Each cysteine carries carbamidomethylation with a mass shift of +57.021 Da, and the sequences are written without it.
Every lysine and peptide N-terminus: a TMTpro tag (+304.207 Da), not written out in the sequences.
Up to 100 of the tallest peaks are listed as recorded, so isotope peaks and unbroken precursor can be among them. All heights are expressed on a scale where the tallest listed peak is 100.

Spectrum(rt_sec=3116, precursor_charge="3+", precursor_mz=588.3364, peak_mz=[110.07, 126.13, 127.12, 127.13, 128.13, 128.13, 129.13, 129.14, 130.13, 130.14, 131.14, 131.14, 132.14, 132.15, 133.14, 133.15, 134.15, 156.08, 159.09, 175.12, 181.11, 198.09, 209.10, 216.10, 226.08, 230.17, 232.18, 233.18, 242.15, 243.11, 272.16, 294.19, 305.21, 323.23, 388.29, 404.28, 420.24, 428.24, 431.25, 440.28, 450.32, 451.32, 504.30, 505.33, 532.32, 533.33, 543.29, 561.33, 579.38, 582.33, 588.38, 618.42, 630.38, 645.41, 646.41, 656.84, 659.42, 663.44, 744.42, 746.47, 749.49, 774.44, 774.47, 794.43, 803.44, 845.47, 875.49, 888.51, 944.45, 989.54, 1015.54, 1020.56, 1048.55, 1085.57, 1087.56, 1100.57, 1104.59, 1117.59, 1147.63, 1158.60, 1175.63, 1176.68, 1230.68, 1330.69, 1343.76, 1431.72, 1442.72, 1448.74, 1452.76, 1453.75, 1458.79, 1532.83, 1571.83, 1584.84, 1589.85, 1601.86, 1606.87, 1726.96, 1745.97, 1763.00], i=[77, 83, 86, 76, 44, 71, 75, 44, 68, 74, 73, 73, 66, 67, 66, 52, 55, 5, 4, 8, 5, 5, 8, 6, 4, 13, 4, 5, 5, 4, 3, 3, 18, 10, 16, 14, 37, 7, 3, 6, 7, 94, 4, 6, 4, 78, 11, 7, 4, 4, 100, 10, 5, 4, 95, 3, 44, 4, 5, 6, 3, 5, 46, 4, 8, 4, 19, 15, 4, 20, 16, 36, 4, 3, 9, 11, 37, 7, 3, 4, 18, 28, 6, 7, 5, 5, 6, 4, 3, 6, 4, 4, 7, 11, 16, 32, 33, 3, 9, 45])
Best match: DLLQNTDAHK (prob. 99%)
Mods: only the fixed ones
Elemental formula: C64[13C]14H129N17[15N]4O24
Calculated mass: 1761.9870 Da
Mass error: +0.2 ppm
Share of listed intensity explained: 78%
Backbone bonds with an ion: 9 of 9
From protein: Spectrin repeat containing nuclear envelope protein 1 (Syne1, A0ABK0LEP2)
Organism: Rattus norvegicus
Residues the ladder does not order: none
Fragment assignments:
110.07 imm(H)
126.13 tag reporter
127.12 tag reporter
127.13 tag reporter
128.13 tag reporter
128.13 tag reporter
129.13 tag reporter
129.14 tag reporter
130.13 tag reporter
130.14 tag reporter
131.14 tag reporter
131.14 tag reporter
132.14 tag reporter
132.15 tag reporter
133.14 tag reporter
133.15 tag reporter
134.15 tag reporter
181.11 internal AH-28
198.09 internal NT-18
209.10 internal AH
216.10 internal NT
242.15 internal LQ
243.11 internal QN
305.21 cleaved tag
420.24 b1
451.32 y1
505.33 a2
533.33 b2
582.33 precursor-18^3
618.42 a3
646.41 b3
656.84 b9^2
659.42 y3
746.47 a4
774.44 y4
774.47 b4
875.49 y5
888.51 b5
989.54 y6
1087.56 b7-17
1100.57 y7-17
1104.59 b7
1117.59 y7
1147.63 a8
1158.60 b8-17
1175.63 b8
1230.68 y8
1343.76 y9
1763.00 precursor

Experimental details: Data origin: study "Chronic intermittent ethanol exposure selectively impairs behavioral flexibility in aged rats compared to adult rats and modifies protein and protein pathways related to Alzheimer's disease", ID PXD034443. Source species: Rattus norvegicus. Sample conditions: material: hippocampus; time: young adult (8 weeks old at start); tmt mix: ethanol gavage and water gavage rats; fraction: 1. Protein cleavage by trypsin. The mass spectrometer used for acquisition was Q Exactive HF.